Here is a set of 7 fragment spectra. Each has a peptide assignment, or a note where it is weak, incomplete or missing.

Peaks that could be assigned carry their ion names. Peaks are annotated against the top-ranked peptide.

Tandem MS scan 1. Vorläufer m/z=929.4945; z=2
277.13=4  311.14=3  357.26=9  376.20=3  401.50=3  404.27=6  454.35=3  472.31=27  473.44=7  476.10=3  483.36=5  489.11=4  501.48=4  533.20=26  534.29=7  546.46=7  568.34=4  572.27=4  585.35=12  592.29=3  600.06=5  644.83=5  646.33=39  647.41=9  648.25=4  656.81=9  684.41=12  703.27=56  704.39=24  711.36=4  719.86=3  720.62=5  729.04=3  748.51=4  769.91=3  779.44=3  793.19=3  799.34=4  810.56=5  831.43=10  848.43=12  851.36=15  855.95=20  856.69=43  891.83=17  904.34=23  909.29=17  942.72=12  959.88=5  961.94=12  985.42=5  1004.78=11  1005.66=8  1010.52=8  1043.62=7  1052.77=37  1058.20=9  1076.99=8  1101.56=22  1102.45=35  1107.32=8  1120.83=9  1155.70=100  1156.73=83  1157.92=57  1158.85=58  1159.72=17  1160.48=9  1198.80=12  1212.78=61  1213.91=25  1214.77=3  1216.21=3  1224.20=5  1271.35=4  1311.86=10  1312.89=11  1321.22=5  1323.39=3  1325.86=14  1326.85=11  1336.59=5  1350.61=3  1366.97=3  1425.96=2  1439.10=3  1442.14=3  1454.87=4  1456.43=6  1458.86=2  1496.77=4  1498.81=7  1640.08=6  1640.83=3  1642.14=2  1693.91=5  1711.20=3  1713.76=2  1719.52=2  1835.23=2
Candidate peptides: none found

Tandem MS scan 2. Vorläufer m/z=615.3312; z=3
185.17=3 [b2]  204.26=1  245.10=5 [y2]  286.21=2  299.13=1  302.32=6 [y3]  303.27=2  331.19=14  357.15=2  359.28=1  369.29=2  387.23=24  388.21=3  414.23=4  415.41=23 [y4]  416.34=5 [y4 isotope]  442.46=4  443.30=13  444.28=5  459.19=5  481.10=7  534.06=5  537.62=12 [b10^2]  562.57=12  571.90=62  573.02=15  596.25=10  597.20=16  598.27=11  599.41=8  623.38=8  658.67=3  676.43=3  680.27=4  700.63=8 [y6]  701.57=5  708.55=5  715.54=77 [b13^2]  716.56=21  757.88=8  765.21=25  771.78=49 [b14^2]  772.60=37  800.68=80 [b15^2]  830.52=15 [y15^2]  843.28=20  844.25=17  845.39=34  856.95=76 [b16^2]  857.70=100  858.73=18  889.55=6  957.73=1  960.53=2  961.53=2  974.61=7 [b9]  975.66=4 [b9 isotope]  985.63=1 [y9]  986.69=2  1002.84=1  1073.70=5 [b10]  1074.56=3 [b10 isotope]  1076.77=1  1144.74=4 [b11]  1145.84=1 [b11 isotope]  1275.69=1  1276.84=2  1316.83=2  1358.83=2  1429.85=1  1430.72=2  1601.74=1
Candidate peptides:
* LAPDYDALDVANK[Carbamyl]IGII, probability 90%
Theoretical neutral mass: 1842.9727 Da
Bond coverage: 9 of 16

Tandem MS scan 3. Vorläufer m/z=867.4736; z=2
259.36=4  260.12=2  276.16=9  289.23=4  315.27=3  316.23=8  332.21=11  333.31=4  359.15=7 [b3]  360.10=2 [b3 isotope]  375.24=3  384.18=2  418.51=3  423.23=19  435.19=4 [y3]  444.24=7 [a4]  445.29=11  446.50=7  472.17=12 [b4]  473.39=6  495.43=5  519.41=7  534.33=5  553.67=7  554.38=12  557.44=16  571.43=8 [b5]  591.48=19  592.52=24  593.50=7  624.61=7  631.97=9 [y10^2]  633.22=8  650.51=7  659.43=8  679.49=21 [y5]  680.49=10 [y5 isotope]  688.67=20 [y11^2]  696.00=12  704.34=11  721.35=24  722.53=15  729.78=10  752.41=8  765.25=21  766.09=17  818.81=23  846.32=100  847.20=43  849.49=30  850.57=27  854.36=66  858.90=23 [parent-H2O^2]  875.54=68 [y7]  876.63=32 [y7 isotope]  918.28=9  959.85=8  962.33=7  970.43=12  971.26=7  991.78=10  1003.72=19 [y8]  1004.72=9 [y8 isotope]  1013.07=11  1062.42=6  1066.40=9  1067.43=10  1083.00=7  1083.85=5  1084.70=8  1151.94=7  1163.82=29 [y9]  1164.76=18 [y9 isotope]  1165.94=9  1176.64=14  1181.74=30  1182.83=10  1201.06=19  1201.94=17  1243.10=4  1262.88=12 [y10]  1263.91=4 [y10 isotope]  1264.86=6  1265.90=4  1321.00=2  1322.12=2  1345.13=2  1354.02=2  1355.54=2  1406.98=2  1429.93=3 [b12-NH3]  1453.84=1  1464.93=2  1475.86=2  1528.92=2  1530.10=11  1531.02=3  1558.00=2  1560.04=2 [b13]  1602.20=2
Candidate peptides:
* [Carbamyl]-SLDIVC[Carbamidomethyl]KPVPFFLR, probability 75%

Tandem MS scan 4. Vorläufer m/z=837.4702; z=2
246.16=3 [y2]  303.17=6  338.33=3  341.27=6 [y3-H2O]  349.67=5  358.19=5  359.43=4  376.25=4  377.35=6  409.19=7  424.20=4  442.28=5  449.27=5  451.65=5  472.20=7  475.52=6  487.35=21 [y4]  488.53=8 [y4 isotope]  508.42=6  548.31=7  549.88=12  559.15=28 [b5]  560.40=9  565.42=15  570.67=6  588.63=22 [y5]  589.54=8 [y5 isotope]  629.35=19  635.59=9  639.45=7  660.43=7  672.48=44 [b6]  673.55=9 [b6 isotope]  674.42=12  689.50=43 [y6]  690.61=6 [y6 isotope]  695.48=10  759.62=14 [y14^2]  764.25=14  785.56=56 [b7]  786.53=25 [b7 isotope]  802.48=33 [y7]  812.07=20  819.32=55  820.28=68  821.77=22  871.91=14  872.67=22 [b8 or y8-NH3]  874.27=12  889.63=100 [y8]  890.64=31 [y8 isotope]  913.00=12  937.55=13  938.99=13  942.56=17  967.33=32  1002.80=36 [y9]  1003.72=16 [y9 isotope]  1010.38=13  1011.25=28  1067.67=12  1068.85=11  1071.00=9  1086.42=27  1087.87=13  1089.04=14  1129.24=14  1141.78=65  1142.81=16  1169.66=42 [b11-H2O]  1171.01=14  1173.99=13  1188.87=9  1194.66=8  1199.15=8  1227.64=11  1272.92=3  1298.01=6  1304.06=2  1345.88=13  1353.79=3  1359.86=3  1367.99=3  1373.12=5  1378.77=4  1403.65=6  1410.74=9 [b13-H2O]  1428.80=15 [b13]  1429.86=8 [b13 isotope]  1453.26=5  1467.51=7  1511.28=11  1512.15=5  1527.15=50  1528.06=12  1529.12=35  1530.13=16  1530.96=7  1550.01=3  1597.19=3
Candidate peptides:
* [Carbamyl]-IESEGLLSLTTQLVK, probability 90%
Theoretical neutral mass: 1672.9247 Da
Bond coverage: 9 of 14

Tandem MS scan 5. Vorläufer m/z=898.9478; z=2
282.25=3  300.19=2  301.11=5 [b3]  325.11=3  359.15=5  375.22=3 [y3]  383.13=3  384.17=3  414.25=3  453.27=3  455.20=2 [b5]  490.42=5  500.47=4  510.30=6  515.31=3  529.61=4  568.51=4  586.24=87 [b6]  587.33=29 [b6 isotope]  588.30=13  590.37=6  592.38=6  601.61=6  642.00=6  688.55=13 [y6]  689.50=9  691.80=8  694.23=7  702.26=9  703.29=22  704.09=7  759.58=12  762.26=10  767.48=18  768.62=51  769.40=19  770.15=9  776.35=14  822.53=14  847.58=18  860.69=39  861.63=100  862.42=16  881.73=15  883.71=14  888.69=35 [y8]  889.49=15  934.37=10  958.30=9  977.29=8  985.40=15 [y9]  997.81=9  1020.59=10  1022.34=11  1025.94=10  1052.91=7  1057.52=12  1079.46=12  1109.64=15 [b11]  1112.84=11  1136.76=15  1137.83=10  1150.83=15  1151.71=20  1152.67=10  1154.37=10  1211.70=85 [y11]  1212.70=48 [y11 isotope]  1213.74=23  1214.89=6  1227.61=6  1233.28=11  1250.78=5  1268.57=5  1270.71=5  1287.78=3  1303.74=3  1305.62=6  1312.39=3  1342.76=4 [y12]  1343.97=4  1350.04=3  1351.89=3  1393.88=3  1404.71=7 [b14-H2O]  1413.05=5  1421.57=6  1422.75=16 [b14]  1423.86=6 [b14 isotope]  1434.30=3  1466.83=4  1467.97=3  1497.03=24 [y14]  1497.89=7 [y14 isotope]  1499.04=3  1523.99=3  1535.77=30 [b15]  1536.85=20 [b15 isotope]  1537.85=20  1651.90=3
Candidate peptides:
* [Carbamidomethyl]-GADPGMPEPTVLSLLWG, probability 75%

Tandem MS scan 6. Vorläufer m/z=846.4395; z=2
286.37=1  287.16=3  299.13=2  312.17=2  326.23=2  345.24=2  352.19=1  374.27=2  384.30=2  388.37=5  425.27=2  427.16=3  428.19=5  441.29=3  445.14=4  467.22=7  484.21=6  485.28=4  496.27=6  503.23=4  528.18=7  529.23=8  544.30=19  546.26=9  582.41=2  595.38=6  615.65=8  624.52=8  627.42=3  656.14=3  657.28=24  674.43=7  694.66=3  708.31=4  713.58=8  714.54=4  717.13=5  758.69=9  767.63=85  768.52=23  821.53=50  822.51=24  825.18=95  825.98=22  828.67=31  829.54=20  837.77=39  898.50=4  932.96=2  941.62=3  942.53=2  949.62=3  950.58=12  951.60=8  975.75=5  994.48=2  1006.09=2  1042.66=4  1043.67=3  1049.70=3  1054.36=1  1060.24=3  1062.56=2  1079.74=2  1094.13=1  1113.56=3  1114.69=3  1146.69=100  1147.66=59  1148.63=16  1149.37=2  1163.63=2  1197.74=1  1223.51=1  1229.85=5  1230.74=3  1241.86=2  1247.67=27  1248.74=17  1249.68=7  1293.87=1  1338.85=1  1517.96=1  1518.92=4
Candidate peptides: no peptide assigned

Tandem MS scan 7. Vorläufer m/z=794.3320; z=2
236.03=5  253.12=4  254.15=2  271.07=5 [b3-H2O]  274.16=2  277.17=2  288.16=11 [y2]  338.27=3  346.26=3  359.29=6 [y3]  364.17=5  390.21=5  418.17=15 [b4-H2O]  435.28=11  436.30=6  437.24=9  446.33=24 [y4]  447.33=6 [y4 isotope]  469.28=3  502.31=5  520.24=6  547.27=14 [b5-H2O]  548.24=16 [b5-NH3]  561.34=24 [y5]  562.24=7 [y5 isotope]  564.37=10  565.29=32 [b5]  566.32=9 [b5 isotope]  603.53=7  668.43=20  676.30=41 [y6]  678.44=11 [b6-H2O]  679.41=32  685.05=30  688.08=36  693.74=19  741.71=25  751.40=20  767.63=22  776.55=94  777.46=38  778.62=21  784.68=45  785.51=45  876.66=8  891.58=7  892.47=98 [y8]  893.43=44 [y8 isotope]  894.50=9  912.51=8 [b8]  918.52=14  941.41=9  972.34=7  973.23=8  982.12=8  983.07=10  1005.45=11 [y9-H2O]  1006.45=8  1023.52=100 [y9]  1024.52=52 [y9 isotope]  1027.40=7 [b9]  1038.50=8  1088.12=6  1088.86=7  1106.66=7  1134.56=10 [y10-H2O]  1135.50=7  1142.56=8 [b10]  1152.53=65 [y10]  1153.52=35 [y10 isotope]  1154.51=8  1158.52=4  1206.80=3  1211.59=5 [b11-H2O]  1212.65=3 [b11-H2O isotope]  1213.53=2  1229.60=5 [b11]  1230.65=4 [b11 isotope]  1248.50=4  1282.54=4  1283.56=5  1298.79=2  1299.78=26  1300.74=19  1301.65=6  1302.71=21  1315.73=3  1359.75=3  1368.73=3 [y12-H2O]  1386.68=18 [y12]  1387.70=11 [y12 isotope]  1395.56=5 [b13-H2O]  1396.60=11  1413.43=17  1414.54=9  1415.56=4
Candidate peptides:
* [Carbamidomethyl]-GSSFEMTDDDSAIR, probability 65%

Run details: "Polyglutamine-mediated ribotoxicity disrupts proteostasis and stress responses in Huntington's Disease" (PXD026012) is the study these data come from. Species listed for the study: Homo sapiens and Mus musculus. Digestion: trypsin. Fragments were measured at unit resolution, so match them within 0.5 m/z.